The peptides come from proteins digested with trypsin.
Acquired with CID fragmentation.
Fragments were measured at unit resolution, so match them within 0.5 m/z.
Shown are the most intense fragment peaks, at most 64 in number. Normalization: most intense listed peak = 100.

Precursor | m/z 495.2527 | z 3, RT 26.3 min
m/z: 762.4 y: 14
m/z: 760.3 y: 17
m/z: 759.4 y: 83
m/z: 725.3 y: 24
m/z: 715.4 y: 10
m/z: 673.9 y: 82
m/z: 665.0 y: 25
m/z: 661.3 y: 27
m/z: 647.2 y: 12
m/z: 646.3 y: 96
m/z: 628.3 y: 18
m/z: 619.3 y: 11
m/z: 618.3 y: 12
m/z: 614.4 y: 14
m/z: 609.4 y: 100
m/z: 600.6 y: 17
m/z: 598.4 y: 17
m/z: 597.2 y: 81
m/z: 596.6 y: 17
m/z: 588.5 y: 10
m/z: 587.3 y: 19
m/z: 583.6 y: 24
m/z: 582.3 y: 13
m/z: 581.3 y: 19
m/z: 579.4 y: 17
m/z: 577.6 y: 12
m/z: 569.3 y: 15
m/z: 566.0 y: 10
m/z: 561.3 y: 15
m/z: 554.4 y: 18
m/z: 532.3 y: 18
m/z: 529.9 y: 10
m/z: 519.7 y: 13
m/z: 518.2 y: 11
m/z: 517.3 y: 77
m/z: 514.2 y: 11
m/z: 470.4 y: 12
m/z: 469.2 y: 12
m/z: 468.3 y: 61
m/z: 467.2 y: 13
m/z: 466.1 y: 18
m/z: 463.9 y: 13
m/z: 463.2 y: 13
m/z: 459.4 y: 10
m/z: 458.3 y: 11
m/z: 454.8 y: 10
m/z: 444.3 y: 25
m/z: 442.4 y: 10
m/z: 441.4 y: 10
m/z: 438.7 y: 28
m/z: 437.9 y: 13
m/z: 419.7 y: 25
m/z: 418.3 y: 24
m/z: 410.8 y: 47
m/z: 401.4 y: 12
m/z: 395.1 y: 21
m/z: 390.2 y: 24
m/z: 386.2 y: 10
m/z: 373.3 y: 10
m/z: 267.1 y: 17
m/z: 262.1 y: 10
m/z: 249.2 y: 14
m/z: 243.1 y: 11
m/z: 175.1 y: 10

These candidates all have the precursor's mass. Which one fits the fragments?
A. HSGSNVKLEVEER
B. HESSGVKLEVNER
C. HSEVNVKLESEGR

B - HESSGVKLEVNER. Ion matches (b and y): 6 for A, 15 for B and 5 for C.

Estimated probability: 99%
Fragment matches: 175.1 [y1] | 267.1 [b2] | 410.8 [b8-H2O 2+] | 418.3 [y3] | 419.7 [b8 2+] | 444.3 [y7 2+] | 517.3 [y4] | 518.2 [y4 M+1] | 566.0 [y10 2+] | 597.2 [b6] | 598.4 [b6 M+1] | 609.4 [y11 2+] | 628.3 [y5-H2O] | 646.3 [y5] | 647.2 [y5 M+1] | 673.9 [y12 2+] | 725.3 [b7] | 759.4 [y6] | 760.3 [y6 M+1]